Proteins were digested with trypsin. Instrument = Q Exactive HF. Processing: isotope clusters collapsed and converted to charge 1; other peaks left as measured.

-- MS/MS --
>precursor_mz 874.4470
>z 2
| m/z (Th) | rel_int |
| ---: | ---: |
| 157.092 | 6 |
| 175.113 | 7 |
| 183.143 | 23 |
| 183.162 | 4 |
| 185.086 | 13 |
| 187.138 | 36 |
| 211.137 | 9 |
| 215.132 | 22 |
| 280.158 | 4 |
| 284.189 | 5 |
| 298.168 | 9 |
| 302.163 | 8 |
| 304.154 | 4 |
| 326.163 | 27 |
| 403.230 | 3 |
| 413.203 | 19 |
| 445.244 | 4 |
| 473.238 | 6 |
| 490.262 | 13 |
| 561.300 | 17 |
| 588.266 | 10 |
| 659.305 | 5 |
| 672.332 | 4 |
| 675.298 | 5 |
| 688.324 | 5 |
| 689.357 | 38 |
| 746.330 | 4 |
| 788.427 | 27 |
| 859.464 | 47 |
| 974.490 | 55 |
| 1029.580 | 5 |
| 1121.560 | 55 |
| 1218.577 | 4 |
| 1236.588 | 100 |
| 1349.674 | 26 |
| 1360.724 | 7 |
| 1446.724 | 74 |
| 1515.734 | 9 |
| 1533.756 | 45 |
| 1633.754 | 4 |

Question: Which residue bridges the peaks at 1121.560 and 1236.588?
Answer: Delta = 115.028; match: aspartate (D) (residue mass 115.027).

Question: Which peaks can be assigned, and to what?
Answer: 403.230 [y3], 490.262 [y4], 561.300 [y5], 689.357 [y6], 788.427 [y7], 859.464 [y8], 974.490 [y9], 1121.560 [y10], 1236.588 [y11], 1349.674 [y12], 1446.724 [y13], 1533.756 [y14], 473.238 [y4-17], 672.332 [y6-17], 1218.577 [y11-18], 1515.734 [y14-18], 413.203 [int(SPID)], 588.266 [int(PIDFD)], 659.305 [int(PIDFDA)]

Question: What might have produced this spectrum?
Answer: TISPIDFDAVQASVER
Confidence in the match: confident

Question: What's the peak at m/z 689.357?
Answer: m/z 689.357: y6, the last 6 residues (QASVER), charge 1+.

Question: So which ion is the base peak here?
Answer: The peak at m/z 1236.588 belongs to y11, i.e. the last 11 residues (DFDAVQASVER), charge 1+.